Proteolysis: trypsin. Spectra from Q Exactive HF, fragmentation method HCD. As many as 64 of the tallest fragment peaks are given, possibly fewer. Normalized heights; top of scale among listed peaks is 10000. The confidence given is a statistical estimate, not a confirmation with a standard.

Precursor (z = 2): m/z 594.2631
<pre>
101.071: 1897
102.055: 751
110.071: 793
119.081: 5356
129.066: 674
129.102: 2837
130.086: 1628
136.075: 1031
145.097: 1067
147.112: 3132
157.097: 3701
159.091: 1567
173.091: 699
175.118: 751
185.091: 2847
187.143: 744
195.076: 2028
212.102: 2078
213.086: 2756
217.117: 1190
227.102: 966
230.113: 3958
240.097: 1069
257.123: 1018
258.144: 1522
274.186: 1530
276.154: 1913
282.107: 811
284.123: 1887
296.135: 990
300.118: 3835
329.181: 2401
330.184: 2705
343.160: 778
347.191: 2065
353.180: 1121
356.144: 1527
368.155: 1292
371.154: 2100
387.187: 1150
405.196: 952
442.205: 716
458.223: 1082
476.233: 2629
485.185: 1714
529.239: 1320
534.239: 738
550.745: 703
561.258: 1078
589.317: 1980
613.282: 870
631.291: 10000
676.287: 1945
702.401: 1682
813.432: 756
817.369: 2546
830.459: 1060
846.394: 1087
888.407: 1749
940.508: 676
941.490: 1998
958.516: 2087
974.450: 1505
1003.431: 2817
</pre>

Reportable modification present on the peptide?
No modification to report.

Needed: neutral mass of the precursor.
1186.512 Da, calculated as (m/z − 1.00728) × 2.

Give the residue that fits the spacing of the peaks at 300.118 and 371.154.
The spacing comes out at 71.036. That corresponds to alanine (A), residue mass 71.037.

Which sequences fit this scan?
SPDAWPEEEK (prob. 0.99)

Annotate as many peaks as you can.
102.055 → imm. E
129.102 → y1-18
130.086 → y1-17
147.112 → y1
157.097 → a2
159.091 → imm. W
185.091 → b2
258.144 → y2-18
276.154 → y2
282.107 → b3-18
284.123 → int(PDA)
300.118 → b3
343.160 → a4
356.144 → int(PEE)
371.154 → b4
387.187 → y3-18
405.196 → y3
485.185 → int(PEEE)
534.239 → y4
550.745 → y9^2
613.282 → y5-18
631.291 → y5
817.369 → y6
888.407 → y7
1003.431 → y8